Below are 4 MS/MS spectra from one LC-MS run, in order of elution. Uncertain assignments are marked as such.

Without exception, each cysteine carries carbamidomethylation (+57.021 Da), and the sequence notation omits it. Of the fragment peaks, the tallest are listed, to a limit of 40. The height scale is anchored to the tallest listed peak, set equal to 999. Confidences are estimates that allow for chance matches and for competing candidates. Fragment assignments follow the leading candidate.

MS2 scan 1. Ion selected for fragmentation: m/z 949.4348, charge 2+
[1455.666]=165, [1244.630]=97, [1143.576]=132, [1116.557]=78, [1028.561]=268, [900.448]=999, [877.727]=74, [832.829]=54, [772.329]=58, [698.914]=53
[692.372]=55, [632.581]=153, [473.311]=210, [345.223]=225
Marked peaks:
* 473.31 = y4
* 1028.56 = y9
* 1143.58 = y10 +D
* 1244.63 = y11 +T
* 772.33 = b7-H3PO4
* 900.45 = precursor-H3PO4++
Match: CVS(+79.97)VQTDPTDEIPTKK (confidence 80%); or CVSVQT(+79.97)DPTDEIPTKK (confidence 10%)
Too few site-determining ions to place the modification firmly.
Organism: Homo sapiens

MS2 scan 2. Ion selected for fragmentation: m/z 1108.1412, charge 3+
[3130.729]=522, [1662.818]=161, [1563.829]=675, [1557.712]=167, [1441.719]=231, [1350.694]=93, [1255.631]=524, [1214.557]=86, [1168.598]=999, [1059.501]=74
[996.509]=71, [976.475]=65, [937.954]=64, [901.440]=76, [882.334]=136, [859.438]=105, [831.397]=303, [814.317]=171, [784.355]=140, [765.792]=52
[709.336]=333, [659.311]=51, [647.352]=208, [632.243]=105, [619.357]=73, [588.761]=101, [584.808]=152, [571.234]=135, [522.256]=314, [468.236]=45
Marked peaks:
* 522.26 = y4
* 659.31 = y5 +H
* 901.44 = y7 +EL
* 1168.60 = y10 +PGL
* 584.81 = y10++
* 1255.63 = y11 +S
* 1441.72 = y12 +W
* 996.51 = y8-H2O
* 814.32 = b7-H3PO4
* 571.23 = internal-PSAEAD
* 647.35 = internal-PGLELH
Match: CDDS(+79.97)PRTPSNTPSAEADWSPGLELHPDYK (confidence 45%); or CDDSPRT(+79.97)PSNTPSAEADWSPGLELHPDYK (confidence 30%); or CDDSPRTPSNT(+79.97)PSAEADWSPGLELHPDYK (confidence 10%)
Too few site-determining ions to place the modification firmly.
Organism: Homo sapiens

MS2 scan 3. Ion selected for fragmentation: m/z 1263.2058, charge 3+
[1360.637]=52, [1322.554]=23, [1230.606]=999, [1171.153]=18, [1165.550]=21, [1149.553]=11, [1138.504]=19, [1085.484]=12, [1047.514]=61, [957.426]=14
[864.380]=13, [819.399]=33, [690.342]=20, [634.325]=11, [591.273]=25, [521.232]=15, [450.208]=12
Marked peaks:
* 450.21 = y4
* 521.23 = y5 +A
* 634.33 = y6 +L
* 1149.55 = y10
* 819.40 = b7
* 1047.51 = b9 +VE
* 1360.64 = b12 +PTD
* 864.38 = y15-H3PO4++
* 957.43 = y16-H3PO4++
Match: REFITGDVEPTDAESEWHS(+79.97)ENEEEEKLAGDMK (confidence 80%); or REFITGDVEPTDAES(+79.97)EWHSENEEEEKLAGDMK (confidence 10%)
Too few site-determining ions to place the modification firmly.
Organism: Homo sapiens

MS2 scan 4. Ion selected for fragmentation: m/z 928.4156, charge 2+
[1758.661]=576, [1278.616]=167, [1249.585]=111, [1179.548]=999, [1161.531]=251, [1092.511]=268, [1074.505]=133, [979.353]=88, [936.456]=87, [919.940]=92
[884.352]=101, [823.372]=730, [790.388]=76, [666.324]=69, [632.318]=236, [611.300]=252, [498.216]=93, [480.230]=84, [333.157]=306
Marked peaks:
* 498.22 = y3 +CYR
* 611.30 = y4 +I
* 823.37 = y6 +PD
* 936.46 = y7 +L
* 333.16 = b3 +GFQ
* 480.23 = b4 +F
* 666.32 = b6 +VS
* 1092.51 = y9-H3PO4
* 1179.55 = y10-H3PO4
* 1278.62 = y11-H3PO4
Match: GFQFVSS(+79.97)SLPDICYR (confidence 45%); or GFQFVSSS(+79.97)LPDICYR (confidence 40%)
Too few site-determining ions to place the modification firmly.
Organism: Homo sapiens

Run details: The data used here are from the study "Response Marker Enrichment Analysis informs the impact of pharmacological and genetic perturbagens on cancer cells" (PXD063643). Derived from Homo sapiens. The sample: strain: MV4-11; material: acute myeloid leukaemia cell line cells; health: acute myeloid leukaemia; treatment: cytarabine; dose: 2 µM; time: 2 h; extract: phosphopeptide enrichment (TiO2). The protease here was trypsin. Acquisition instrument: Q Exactive.